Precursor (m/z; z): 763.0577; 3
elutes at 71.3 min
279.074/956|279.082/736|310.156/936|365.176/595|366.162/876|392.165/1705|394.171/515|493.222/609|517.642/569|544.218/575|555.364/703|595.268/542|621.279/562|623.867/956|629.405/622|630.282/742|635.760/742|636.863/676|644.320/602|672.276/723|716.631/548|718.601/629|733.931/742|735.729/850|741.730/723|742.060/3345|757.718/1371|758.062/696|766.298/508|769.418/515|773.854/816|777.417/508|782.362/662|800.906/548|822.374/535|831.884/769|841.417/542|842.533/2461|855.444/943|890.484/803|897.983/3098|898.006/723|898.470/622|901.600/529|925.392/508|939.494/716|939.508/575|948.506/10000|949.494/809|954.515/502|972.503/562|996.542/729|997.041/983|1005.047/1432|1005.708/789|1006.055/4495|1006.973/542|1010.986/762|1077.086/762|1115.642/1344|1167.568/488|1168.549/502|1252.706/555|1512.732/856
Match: M(ox)MITSQDVLHSWTIPTLGLK 0.45; MM(ox)ITSQDVLHSWTIPTLGLK 0.40
Localization is not certain.
Neutral mass: 2286.151 Da
Explained peaks for the leading candidate: 279.082 is b2, 392.165 is b3, 493.222 is b4, 621.279 is b11-H2O++, 630.282 is b11++, 741.730 is p-CH4SO+++, 773.854 is b13++, 842.533 is y8, 897.983 is y16++, 939.508 is y17-H2O++, 948.506 is y17++, 996.542 is y18-NH3++, 997.041 is y18-NH3++ isotope, 1005.047 is y18++, 1115.642 is y10, 1252.706 is y11

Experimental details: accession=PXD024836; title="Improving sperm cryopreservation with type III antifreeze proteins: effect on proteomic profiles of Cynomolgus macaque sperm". Protein digestion was performed with trypsin. Analysis was carried out on timsTOF Pro.